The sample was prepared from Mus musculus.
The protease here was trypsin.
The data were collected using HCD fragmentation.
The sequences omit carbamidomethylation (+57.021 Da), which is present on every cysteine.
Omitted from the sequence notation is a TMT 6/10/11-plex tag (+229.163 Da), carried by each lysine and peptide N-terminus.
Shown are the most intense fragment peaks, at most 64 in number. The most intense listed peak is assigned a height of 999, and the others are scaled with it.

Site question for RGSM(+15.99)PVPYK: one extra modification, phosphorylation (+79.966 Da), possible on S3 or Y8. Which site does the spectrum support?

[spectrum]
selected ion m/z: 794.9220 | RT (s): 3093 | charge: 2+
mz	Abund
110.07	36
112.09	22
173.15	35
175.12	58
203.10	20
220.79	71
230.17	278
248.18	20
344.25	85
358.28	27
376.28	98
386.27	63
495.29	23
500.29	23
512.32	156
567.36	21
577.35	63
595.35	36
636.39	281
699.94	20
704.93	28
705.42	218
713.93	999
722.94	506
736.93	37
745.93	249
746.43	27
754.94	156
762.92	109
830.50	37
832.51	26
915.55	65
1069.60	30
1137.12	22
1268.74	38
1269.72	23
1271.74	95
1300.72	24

The modification lies on S3, hence RGS(+79.97)M(+15.99)PVPYK. When tested against y3 at 636.39 and y5 at 832.51, the placement at S3 holds and the placement at Y8 does not.

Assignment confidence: very high
Labelled peaks:
112.09,imm. R-NH3
230.17,tag ion
358.28,a1
376.28,y1
386.27,b1
512.32,b3-H3PO4
636.39,y3
745.93,parent-H3PO4 2+
762.92,parent-CH4SO 2+
832.51,y5
915.55,y6-CH4SO